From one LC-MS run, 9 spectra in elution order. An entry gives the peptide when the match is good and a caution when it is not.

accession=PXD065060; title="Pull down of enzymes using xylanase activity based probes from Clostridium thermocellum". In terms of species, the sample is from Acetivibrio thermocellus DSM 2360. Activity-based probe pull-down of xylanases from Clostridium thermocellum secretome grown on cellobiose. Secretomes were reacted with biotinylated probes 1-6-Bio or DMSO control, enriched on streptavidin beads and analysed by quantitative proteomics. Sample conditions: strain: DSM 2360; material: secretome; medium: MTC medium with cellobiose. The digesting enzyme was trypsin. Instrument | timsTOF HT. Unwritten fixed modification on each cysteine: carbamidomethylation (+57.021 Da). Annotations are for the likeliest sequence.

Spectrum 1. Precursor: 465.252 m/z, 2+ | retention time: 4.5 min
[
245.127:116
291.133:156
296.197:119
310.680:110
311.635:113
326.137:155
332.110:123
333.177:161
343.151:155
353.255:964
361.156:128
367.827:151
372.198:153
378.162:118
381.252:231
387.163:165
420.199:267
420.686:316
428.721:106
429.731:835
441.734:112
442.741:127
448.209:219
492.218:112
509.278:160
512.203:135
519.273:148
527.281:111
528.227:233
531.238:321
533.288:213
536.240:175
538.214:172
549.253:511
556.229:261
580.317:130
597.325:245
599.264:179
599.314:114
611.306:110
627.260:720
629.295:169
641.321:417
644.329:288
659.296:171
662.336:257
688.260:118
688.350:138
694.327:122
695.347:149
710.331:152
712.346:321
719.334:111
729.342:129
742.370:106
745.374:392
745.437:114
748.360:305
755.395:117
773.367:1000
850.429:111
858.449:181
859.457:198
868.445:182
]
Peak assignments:
333.177 y3 +DAK
448.209 y4 +D
549.253 y5 +T
662.336 y6 +L
745.374 y7 +T(-18.01)
858.449 y8 +I
429.731 y8++
381.252 b4
597.325 b6 +TD
712.346 b7 +D
531.238 y5-H2O
644.329 y6-H2O
353.255 a4
332.110 int. TDD
859.457 y8 13C
Candidates:
* AIT(-18.01)LTDDAK (0.85)
* another sequence or form (0.15)
Chemical formula: C40H68N10O15
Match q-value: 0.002
Observed mass: 928.489 Da

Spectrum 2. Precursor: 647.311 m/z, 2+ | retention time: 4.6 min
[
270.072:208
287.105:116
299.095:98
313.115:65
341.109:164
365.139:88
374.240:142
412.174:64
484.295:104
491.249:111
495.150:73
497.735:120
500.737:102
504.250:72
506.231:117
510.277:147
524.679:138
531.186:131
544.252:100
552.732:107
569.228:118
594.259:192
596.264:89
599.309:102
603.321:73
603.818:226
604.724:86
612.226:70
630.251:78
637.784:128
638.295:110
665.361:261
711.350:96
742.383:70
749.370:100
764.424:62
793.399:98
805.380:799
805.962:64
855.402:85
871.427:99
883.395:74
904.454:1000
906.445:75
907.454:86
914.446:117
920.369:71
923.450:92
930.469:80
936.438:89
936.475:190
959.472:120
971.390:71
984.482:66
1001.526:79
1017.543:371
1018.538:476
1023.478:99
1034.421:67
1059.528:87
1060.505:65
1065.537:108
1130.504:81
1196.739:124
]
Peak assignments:
374.240 y3 +NIK
665.361 y5 +YQ
764.424 y6 +V
936.475 y8 +GD
920.369 b9
1034.421 b10 +N
270.072 b3-NH3
341.109 b4-NH3
612.226 b7-NH3
638.295 precursor-H2O++
Candidates:
* NDGAGDVYQNIK (0.80)
* another sequence or form (0.20)
Observed mass: 1292.607 Da

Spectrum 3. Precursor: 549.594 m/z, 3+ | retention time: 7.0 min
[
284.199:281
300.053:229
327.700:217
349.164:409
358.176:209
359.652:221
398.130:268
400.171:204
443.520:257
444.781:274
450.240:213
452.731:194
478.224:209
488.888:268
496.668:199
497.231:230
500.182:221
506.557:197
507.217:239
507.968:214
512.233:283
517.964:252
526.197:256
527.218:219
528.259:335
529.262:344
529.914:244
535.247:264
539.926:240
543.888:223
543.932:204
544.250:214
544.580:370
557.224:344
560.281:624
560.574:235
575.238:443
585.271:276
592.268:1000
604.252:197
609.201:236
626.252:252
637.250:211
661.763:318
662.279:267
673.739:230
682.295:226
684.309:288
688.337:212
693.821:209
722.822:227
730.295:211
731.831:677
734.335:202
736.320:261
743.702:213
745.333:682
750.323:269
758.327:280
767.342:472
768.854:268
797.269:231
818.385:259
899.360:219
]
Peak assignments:
478.224 y4
592.268 y5 +N
682.295 y12++
731.831 y13++ +V
767.342 y14++ +A
284.199 b3 +IAV
575.238 y5-NH3
722.822 y13-H2O++
758.327 y14-H2O++
Candidates:
* IAVLYTVGAENSESR plus a calcium ion in place of two protons (+37.947 Da), site not determined (0.25)
* another sequence or form (0.75)
Observed mass: 1645.760 Da

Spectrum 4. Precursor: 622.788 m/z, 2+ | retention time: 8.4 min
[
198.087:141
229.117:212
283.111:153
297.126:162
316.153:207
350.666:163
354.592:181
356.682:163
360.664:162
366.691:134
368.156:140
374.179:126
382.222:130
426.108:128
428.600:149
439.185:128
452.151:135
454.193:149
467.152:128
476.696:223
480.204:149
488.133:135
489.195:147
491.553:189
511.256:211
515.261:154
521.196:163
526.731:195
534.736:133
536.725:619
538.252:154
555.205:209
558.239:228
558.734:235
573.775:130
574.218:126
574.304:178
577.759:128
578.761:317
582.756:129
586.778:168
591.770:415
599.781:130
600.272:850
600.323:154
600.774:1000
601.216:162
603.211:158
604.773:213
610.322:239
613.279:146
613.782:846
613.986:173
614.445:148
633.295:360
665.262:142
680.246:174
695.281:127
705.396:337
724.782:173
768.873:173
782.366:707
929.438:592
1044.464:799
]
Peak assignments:
610.322 y6
782.366 y8 +GN(+0.98)
929.438 y9 +F
1044.464 y10 +D
316.153 b3 +SID
613.782 precursor-H2O++
Candidates:
* SIDFGN(+0.98)GATSFK (0.50)
* another sequence or form (0.50)
Observed mass: 1243.561 Da

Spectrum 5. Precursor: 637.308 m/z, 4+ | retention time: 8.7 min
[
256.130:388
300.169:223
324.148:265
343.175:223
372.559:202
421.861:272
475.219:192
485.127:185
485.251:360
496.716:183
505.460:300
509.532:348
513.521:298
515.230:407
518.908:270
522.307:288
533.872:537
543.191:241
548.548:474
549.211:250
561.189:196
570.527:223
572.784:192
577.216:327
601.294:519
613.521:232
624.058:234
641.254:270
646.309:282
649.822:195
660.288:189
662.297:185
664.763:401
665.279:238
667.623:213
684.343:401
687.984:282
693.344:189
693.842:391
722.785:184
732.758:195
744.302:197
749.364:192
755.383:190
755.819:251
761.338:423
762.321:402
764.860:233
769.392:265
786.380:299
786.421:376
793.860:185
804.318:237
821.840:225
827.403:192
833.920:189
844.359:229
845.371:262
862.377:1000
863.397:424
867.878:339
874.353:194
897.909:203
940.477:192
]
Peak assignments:
646.309 y5
761.338 y6 +N(+0.98)
862.377 y7 +T
522.307 b5
601.294 b10++
649.822 b11++ +P
693.344 b12++ +S
786.380 b13++ +W
744.302 y6-NH3
844.359 y7-H2O
684.343 b12-H2O++
833.920 b14-H2O++
Candidates:
* GHTLIWHNQNPSWLTN(+0.98)GNWNR (0.85)
* another sequence or form (0.15)
Chemical formula: C114H160N36O32
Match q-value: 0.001
Observed mass: 2545.203 Da

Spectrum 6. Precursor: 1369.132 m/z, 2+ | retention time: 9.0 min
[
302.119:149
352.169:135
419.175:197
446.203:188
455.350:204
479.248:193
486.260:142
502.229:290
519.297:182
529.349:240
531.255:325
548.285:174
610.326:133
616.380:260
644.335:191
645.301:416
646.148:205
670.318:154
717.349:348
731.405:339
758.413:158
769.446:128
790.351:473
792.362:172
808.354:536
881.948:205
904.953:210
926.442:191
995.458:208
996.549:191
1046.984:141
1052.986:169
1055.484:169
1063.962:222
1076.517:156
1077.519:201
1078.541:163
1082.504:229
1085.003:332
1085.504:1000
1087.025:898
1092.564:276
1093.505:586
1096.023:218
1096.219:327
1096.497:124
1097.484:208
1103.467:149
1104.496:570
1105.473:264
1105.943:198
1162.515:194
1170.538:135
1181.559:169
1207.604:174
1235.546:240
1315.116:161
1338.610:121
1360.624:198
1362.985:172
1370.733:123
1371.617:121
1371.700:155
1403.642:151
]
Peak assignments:
529.349 y4
616.380 y5 +S
731.405 y6 +N(+0.98)
1092.564 y9 +PTY
1207.604 y10 +D
1046.984 y17++
531.255 b5
645.301 b6 +N
808.354 b7 +Y
790.351 b7-H2O
1360.624 precursor-NH3++
Candidates:
* IGTCVNYPFYNNSDPTYN(+0.98)SILQR (0.75)
* another sequence or form (0.25)
Observed mass: 2736.249 Da

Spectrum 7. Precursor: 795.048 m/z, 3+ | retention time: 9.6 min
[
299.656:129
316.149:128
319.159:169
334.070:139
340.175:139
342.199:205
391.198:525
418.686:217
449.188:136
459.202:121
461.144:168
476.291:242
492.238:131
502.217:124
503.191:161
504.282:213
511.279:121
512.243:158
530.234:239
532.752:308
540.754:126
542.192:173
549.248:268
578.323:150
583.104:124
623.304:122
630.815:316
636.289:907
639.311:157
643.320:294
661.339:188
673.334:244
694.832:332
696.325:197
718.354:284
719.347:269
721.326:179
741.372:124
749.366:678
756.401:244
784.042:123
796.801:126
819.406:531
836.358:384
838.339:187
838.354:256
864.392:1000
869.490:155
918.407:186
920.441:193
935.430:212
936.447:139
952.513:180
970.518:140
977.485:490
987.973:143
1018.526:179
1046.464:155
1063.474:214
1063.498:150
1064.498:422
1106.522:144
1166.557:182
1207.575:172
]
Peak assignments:
319.159 y3 +N(+0.98)GK
549.248 y5 +TE
636.289 y6 +S
749.366 y7 +I
864.392 y8 +D
977.485 y9 +L
1106.522 y10 +E
1207.575 y11 +T
391.198 b3 +YIN
504.282 b4 +I
721.326 b6 +GC
836.358 b7 +D
935.430 b8 +V
1063.498 b9 +Q
987.973 y18-H2O++
918.407 b8-NH3
1046.464 b9-NH3
316.149 int. DIS
503.191 int. CDVQ
Candidates:
* YINIGCDVQITELDISTEN(+0.98)GK (0.95)
Chemical formula: C101H163N25O39S
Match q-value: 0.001
Observed mass: 2382.122 Da

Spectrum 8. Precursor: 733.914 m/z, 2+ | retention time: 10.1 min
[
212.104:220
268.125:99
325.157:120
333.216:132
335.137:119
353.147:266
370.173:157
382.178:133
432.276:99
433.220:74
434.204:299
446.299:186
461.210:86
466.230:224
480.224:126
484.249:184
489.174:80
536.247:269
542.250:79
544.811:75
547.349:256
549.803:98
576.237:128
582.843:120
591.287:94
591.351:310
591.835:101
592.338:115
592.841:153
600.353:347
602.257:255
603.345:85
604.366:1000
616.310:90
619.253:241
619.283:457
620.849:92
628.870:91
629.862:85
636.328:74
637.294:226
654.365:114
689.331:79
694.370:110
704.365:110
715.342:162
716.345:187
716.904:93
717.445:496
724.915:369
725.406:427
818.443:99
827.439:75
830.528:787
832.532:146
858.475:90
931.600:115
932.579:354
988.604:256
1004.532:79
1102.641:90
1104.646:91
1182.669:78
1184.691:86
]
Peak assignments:
333.216 y3 +SVK
446.299 y4 +L
547.349 y5 +T
604.366 y6 +G
717.445 y7 +I
830.528 y8 +L
931.600 y9 +T
988.604 y10 +G
1102.641 y11 +N
600.353 y12++ +P
628.870 y13++ +G
268.125 b3 +LN(-17.03)G
536.247 b6 +PNG
637.294 b7 +T
1182.669 y12-NH3
591.351 y12-H2O++
591.835 y12-NH3++
461.210 b5-H2O
619.283 b7-H2O
724.915 precursor-H2O++
725.406 precursor-NH3++
212.104 int. PN
370.173 int. PNGT
592.338 y12-NH3++ 13C
592.841 y12-NH3++ 13C2
Candidates:
* LN(-17.03)GPNGTLIGTLSVK (0.70)
* another sequence or form (0.30)
Observed mass: 1465.813 Da

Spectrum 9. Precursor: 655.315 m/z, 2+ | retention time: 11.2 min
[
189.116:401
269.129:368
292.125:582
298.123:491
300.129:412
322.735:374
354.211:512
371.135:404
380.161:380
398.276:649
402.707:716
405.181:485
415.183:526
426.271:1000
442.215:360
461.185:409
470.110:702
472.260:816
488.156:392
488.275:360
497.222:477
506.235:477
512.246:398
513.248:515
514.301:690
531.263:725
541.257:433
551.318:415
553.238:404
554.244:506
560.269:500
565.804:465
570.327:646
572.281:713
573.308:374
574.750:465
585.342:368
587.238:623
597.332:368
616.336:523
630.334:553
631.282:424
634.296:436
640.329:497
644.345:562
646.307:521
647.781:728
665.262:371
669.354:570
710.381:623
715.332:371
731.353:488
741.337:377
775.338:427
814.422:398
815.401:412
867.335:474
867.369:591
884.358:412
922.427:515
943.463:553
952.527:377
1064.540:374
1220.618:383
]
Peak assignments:
884.358 y9
426.271 b5
644.345 b7 +SM
815.401 b10 +GGG
943.463 b11 +Q
867.335 y9-NH3
398.276 a5
646.307 precursor-H2O++
Candidates:
* AIAGLSMGGGQSFN (0.60)
* another sequence or form (0.40)
Observed mass: 1308.615 Da